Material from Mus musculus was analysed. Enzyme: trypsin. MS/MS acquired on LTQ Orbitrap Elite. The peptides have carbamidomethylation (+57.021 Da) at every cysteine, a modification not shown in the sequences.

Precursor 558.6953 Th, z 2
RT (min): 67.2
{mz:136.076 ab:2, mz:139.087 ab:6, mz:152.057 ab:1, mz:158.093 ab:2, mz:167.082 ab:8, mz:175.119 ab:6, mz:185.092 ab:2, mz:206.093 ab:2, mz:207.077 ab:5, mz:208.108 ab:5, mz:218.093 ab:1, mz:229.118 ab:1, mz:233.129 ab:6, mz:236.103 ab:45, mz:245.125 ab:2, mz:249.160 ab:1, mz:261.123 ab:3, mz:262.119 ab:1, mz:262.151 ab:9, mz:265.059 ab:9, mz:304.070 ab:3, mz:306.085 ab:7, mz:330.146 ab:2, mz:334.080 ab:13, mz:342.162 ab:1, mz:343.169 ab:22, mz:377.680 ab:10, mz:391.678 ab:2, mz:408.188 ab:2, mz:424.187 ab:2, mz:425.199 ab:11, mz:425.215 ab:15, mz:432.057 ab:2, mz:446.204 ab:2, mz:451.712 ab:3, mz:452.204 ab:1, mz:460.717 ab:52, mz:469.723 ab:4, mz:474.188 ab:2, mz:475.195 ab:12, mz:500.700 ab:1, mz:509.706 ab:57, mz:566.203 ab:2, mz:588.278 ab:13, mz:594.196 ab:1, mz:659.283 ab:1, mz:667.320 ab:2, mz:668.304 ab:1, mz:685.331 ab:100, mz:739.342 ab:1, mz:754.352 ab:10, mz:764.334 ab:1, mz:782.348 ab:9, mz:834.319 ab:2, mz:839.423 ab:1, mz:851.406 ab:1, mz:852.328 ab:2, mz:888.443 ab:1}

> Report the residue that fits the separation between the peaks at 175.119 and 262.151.
Measured gap 87.032 versus residue mass 87.032: a match to serine (S).

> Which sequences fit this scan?
S[+79.9663]PS[+79.9663]PYYSR
Confidence: secure
Runners-up: nothing close

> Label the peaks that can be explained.
136.076: imm(Y), 158.093: y1-NH3, 167.082: b2-H3PO4, 175.119: y1, 233.129: internal-PY-CO, 245.125: y2-NH3, 261.123: internal-PY, 262.151: y2, 265.059: b2, 334.080: b3-H3PO4, 343.169: y5^2, 377.680: y6-H3PO4^2, 408.188: y3-NH3, 424.187: internal-PYY, 425.215: y3, 432.057: b3, 475.195: y7^2, 509.706: parent-H3PO4^2, 588.278: y4, 594.196: b5-H3PO4, 667.320: y5-H2O, 668.304: y5-NH3, 685.331: y5, 754.352: y6-H3PO4, 834.319: y6-H2O, 851.406: y7-H3PO4, 852.328: y6

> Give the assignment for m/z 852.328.
The m/z 852.328 peak is y6, meaning the last 6 residues (SPYYSR), charge 1+.

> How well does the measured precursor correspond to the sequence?
Since the calculated m/z is 558.6936, the error works out to +3.1 ppm.